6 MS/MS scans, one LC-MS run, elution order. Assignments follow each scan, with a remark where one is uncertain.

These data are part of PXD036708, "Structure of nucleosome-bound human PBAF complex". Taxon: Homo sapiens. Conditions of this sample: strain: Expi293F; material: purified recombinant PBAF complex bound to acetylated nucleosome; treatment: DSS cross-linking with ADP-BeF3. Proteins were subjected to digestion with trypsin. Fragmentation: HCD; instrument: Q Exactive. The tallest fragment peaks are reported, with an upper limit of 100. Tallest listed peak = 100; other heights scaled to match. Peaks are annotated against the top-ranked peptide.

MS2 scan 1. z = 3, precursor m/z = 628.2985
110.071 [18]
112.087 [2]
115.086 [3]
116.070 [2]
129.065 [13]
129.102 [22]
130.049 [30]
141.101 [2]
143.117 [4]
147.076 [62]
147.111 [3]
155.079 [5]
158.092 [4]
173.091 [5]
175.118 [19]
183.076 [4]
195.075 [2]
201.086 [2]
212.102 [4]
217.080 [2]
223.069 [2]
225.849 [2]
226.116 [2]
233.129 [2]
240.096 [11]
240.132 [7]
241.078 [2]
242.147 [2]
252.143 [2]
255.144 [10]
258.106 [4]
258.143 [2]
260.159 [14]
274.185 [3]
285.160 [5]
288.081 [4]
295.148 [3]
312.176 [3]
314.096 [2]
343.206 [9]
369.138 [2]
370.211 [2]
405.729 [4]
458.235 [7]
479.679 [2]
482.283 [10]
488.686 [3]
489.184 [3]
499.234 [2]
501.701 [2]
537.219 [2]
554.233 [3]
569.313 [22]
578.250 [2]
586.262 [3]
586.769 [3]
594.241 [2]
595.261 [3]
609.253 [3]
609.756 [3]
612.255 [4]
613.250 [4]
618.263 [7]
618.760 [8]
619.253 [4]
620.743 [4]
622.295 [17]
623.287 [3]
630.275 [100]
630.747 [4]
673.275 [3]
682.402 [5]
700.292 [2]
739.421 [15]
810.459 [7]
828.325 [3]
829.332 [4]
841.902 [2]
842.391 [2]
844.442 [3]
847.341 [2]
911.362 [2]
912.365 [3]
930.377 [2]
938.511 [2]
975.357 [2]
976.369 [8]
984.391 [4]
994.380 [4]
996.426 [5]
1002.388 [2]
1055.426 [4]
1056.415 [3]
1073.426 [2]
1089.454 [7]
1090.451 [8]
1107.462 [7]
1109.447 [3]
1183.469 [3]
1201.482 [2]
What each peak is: 110.071 immonium H | 112.087 immonium R-NH3 | 158.092 y1-NH3 | 173.091 a2 | 175.118 y1 | 183.076 b2-H2O | 201.086 b2 | 233.129 y4-NH3++ | 240.132 GLS-H2O internal | 242.147 AGL internal | 258.143 GLS internal | 285.160 y5++ | 295.148 y2-NH3 | 312.176 y2 | 314.096 SED(-18.01) internal | 370.211 y7++ | 405.729 y8++ | 482.283 y4 | 501.701 b10++ | 537.219 b11++ | 569.313 y5 | 622.295 precursor-H2O+++ | 682.402 y6 | 739.421 y7 | 810.459 y8 | 841.902 y17++ | 938.511 y10 | 984.391 b10-H2O | 1002.388 b10 | 1055.426 b11-H2O | 1056.415 b11-NH3 | 1073.426 b11 | 1183.469 b13-H2O | 1201.482 b13
Best hit: EAEKSED(-18.01)SSGAAGLSGLHR, probability 0.20; or EAEKS(-18.01)EDSSGAAGLSGLHR, probability 0.15; or EAEKSEDS(-18.01)SGAAGLSGLHR, probability 0.15; or EAEKSEDSS(-18.01)GAAGLSGLHR, probability 0.15; or something else, probability 0.35
The doubt is over which residue is modified.

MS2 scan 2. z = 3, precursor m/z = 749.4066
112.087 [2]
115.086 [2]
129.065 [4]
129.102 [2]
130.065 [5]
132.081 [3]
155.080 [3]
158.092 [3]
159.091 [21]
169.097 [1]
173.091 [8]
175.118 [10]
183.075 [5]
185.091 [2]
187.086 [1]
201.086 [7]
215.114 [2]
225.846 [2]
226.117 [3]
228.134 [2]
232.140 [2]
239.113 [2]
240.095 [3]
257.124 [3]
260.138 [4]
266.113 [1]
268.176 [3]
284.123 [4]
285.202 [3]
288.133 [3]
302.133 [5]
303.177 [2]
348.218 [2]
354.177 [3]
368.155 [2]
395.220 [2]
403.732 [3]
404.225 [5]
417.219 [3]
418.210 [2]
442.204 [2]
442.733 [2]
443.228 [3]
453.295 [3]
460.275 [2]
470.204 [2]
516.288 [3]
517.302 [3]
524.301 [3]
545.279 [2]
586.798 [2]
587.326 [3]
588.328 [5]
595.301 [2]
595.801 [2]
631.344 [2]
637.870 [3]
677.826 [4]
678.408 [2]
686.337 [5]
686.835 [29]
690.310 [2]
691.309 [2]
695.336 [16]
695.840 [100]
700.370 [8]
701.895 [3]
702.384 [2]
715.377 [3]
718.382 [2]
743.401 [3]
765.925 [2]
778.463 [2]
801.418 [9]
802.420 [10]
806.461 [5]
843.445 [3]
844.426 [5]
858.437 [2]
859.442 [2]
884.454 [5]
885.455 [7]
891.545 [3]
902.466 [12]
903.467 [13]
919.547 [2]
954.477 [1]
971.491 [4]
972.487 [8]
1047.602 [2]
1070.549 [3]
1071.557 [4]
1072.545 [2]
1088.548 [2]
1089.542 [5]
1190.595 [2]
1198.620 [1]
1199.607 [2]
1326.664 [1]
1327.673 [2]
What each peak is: 112.087 immonium R-NH3 | 158.092 y1-NH3 | 175.118 y1 | 268.176 b2-NH3 | 285.202 b2 | 395.220 b7-NH3++ | 403.732 b7++ | 417.219 y3 | 453.295 b4 | 460.275 b8++ | 516.288 y4 | 524.301 b9++ | 587.326 y5 | 588.328 b10++ | 637.870 b11++ | 678.408 b6 | 701.895 b12++ | 715.377 y6 | 743.401 precursor-H2O+++ | 778.463 a7 | 806.461 b7 | 844.426 y7 | 891.545 a8 | 919.547 b8 | 972.487 y8 | 1047.602 b9 | 1071.557 y9 | 1199.607 y10 | 1327.673 y11
Best hit: KRPAPQQIQQVQQ(+0.98)QAVQNR, probability 0.45; or KRPAPQQIQQVQQQ(+0.98)AVQNR, probability 0.40; or KRPAPQQIQQVQ(+0.98)QQAVQNR, probability 0.10
The doubt is over which residue is modified.
Species: Homo sapiens

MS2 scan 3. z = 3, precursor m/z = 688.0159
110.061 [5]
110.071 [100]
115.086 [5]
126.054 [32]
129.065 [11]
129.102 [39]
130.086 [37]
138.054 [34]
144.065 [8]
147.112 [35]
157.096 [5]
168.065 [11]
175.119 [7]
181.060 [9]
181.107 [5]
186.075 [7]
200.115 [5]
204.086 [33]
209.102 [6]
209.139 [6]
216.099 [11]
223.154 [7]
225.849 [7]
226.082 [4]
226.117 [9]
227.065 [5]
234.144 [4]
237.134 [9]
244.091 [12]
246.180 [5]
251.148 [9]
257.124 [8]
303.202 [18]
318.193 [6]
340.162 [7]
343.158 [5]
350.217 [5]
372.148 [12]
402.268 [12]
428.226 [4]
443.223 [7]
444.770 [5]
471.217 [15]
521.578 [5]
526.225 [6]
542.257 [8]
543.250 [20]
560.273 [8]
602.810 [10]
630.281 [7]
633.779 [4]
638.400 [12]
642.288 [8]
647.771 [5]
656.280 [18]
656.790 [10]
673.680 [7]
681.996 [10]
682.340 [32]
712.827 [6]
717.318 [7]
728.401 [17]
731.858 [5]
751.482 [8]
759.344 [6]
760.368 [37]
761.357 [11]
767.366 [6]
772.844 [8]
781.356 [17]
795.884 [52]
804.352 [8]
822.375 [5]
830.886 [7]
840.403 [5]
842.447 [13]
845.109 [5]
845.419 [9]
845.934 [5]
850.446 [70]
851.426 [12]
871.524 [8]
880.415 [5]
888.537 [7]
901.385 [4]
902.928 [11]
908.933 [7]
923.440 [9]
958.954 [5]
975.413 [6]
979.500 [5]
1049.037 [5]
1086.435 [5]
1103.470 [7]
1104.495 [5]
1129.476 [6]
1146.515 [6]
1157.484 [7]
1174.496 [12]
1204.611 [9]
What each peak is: 110.071 immonium H | 129.102 y1-H2O | 130.086 y1-NH3 | 147.112 y1 | 200.115 b1 | 246.180 y2 | 257.124 GQA internal | 303.202 y3 | 350.217 IHV internal | 402.268 y4 | 428.226 b3 | 444.770 y8++ | 526.225 b4-NH3 | 543.250 b4 | 630.281 b5 | 638.400 y6 | 647.771 b12-NH3++ | 656.280 b12++ | 682.340 precursor-NH3+++ | 712.827 b13++ | 717.318 b6 | 751.482 y7 | 772.844 b14-NH3++ | 781.356 b14++ | 804.352 b7 | 822.375 b15-NH3++ | 830.886 b15++ | 871.524 y8-NH3 | 880.415 b16++ | 888.537 y8 | 908.933 b17++ | 975.413 b9 | 1086.435 b10-NH3 | 1103.470 b10 | 1146.515 a11 | 1157.484 b11-NH3 | 1174.496 b11
Best hit: (+43.01)-RVEDSSSNGQAHIHVVGVK, probability 0.80; or something else, probability 0.20

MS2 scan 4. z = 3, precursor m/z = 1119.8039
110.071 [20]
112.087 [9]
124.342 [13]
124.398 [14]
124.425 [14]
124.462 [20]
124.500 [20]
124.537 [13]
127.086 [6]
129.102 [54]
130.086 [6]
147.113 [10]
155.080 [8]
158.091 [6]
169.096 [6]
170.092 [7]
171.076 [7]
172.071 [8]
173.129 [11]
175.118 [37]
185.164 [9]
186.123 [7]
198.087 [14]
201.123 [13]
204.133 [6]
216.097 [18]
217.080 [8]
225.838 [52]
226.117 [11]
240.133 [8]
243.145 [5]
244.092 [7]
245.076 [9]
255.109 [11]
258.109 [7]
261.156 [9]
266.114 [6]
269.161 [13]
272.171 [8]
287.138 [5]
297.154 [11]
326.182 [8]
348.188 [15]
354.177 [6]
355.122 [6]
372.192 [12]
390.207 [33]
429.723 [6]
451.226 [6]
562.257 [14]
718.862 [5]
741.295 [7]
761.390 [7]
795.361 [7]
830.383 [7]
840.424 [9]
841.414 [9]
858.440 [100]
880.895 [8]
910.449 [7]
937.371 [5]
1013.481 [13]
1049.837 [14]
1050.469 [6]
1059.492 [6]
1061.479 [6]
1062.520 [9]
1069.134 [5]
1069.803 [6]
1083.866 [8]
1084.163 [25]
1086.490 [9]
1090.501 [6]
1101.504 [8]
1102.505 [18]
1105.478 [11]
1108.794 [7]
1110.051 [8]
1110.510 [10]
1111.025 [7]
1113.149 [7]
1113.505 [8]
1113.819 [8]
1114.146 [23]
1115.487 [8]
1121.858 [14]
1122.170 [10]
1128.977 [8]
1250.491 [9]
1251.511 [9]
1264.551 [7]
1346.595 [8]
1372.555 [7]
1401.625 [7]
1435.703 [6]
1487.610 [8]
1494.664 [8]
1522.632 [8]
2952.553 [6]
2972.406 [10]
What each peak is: 112.087 immonium R-NH3 | 158.091 y1-NH3 | 175.118 y1 | 198.087 b3-H2O | 216.097 b3 | 243.145 GGK internal | 297.154 b4-H2O | 390.207 y3 | 429.723 y8++ | 562.257 y5 | 761.390 y7 | 830.383 y16++ | 840.424 y8-H2O | 841.414 y8-NH3 | 858.440 y8 | 880.895 y17++ | 1102.505 y10 | 1128.977 y21++ | 1250.491 b24++ | 1372.555 y25++
Best hit: GGTVADLDEQDEETVTAGGKEDEDPAKGDQSR with a calcium ion in place of two protons (+37.947 Da) (unlocalised), probability 0.40; or something else, probability 0.60

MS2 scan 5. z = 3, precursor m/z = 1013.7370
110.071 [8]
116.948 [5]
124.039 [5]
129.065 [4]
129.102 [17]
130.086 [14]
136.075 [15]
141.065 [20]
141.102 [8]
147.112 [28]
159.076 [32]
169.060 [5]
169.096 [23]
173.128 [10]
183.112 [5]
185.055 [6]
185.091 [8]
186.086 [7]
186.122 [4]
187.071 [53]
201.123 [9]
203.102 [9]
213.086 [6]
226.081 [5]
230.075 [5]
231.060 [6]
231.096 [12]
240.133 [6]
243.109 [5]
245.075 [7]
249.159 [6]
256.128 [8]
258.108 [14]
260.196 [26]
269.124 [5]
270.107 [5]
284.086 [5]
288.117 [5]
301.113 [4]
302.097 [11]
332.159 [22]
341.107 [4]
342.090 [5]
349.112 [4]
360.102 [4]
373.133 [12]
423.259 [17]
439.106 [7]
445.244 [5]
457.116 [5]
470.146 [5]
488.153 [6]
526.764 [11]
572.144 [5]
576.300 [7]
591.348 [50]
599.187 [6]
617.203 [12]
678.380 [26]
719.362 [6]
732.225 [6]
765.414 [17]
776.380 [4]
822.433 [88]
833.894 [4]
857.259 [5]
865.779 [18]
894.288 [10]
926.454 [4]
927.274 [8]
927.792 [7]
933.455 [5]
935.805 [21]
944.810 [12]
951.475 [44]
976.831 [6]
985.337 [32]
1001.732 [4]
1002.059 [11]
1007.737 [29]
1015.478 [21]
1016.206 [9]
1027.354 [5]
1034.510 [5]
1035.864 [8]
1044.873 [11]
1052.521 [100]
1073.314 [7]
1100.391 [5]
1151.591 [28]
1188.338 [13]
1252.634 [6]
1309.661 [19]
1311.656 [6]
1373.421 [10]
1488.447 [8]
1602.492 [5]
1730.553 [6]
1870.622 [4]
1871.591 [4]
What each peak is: 129.102 y1-H2O | 130.086 y1-NH3 | 136.075 immonium Y | 141.102 PA-CO internal | 147.112 y1 | 159.076 a2 | 169.060 b2-H2O | 169.096 PA internal | 173.128 TV-CO internal | 183.112 TV-H2O internal | 185.091 SP internal | 186.086 GQ internal | 187.071 b2 | 201.123 TV internal | 203.102 TE-CO internal | 213.086 TE-H2O internal | 230.075 DN internal | 231.060 DD internal | 231.096 TE internal | 243.109 NQ internal | 245.075 DE internal | 256.128 SPA internal | 258.108 b3 | 260.196 y2 | 270.107 TEG-H2O internal | 288.117 TEG internal | 301.113 DGQ internal | 302.097 ADD internal | 332.159 PAY internal | 342.090 EDD(-18.01) internal | 360.102 DDE internal | 373.133 b4 | 423.259 y3 | 445.244 PAYL internal | 457.116 DEDD(-18.01) internal | 470.146 b5-H2O | 526.764 y10++ | 576.300 y11++ | 591.348 y5 | 599.187 b6-H2O | 617.203 b6 | 678.380 y6 | 719.362 y14++ | 732.225 b7 | 765.414 y7 | 776.380 y15++ | 822.433 y8 | 833.894 y16++ | 951.475 y9 | 1007.737 precursor-H2O+++ | 1034.510 y10-H2O | 1052.521 y10 | 1073.314 b10 | 1151.591 y11 | 1188.338 b11 | 1252.634 y12 | 1309.661 y13 | 1373.421 b13 | 1488.447 b14 | 1602.492 b15 | 1730.553 b16 | 1871.591 b18-NH3
Best hit: GEADDEDD(-18.01)DEDGQDNQGTVTEGSSPAYLK, probability 0.25; or GEADDEDDD(-18.01)EDGQDNQGTVTEGSSPAYLK, probability 0.25; or GEADDEDDDED(-18.01)GQDNQGTVTEGSSPAYLK, probability 0.15; or GEADDEDDDE(-18.01)DGQDNQGTVTEGSSPAYLK, probability 0.10; or something else, probability 0.25
The doubt is over which residue is modified.

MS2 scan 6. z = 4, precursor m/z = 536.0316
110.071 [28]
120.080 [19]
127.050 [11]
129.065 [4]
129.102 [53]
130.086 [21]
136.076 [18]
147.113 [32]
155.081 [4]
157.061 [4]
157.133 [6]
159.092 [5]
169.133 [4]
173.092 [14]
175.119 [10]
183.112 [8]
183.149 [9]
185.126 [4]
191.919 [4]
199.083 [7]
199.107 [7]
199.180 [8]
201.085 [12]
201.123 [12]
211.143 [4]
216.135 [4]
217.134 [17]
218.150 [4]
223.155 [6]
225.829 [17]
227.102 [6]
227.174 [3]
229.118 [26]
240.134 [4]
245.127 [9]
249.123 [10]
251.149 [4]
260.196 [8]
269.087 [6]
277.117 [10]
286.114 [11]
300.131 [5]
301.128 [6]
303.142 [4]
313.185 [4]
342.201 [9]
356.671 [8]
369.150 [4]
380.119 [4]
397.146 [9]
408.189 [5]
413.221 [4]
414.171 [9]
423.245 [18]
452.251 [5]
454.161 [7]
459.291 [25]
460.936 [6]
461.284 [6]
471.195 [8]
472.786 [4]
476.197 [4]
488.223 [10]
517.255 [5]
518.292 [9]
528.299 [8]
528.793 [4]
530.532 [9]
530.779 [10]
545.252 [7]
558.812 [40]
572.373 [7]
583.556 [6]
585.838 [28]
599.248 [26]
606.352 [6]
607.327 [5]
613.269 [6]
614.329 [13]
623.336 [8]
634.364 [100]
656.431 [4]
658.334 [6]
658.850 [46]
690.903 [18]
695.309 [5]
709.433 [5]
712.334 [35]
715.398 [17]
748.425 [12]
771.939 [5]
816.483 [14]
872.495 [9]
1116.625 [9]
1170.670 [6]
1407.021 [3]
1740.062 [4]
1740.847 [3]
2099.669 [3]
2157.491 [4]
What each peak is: 110.071 immonium H | 120.080 immonium F | 129.102 y1-H2O | 130.086 y1-NH3 | 136.076 immonium Y | 147.113 y1 | 269.087 b2-NH3 | 286.114 b2 | 300.131 NQG internal | 313.185 PSK internal | 397.146 b3-NH3 | 408.189 PFY internal | 414.171 b3 | 454.161 b4-NH3 | 459.291 y4 | 471.195 b4 | 545.252 PFYH internal | 558.812 y9++ | 572.373 y5 | 599.248 b5 | 614.329 y10-H2O++ | 623.336 y10++ | 658.334 PFYHL internal | 658.850 y11++ | 695.309 b6-NH3 | 709.433 y6 | 712.334 b6 | 715.398 y12++ | 771.939 y13++ | 872.495 y7 | 1116.625 y9
Best hit: (+57.02)-NNQGQLIAEPFYHLPSKK, probability 0.55; or something else, probability 0.45